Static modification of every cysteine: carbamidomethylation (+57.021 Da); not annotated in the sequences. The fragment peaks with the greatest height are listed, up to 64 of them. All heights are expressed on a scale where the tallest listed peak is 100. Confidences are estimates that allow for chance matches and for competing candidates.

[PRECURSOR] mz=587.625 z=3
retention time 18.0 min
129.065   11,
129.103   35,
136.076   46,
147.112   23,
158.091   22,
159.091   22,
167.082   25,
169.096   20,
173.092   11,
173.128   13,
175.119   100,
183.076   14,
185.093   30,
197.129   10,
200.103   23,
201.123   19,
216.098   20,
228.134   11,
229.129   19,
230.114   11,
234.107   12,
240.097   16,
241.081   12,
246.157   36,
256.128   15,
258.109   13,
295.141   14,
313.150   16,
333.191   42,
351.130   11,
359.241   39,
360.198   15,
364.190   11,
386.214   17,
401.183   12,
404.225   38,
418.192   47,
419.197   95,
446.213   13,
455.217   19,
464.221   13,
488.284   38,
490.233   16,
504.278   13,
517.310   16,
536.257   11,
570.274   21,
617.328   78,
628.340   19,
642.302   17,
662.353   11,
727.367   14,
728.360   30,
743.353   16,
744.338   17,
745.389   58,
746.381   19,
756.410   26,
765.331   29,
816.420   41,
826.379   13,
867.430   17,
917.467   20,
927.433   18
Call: [Gln->pyro-Glu]-QRLM[Oxidation]GGTTTAQEEIAR, probability 99%
PTMs: cyclisation to pyroglutamate on the N-terminus and oxidation on M4; Molecular formula: C71H121N23O27S; Bond coverage: 10 of 15; Taxon: Nitrospira moscoviensis; Precursor neutral mass: 1759.853 Da
Ions assigned: 175.12 is y1, 617.33 is y5, 745.39 is y6, 816.42 is y7, 359.24 is y3, 488.28 is y4, 246.16 is y2, 728.36 is y6-NH3, 158.09 is y1-NH3, 917.47 is y8, 216.10 is int(GGT), 229.13 is y2-NH3, 927.43 is b9-H2O, 642.30 is b6, 743.35 is b7, 464.22 is b9-H2O++, 364.19 is y6-H2O++

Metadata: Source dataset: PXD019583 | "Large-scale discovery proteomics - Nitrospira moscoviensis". The sample was sourced from Nitrospira moscoviensis. Experimental condition: strain: M-1; genome: NZ_CP011801.1; material: cells; medium: NOB mineral salts medium with nitrite; setting: membrane bioreactor, steady state; extract: membrane protein fraction (DDM solubilised). Enzymatic digestion was performed using trypsin. Mass spectrometer used: Q Exactive.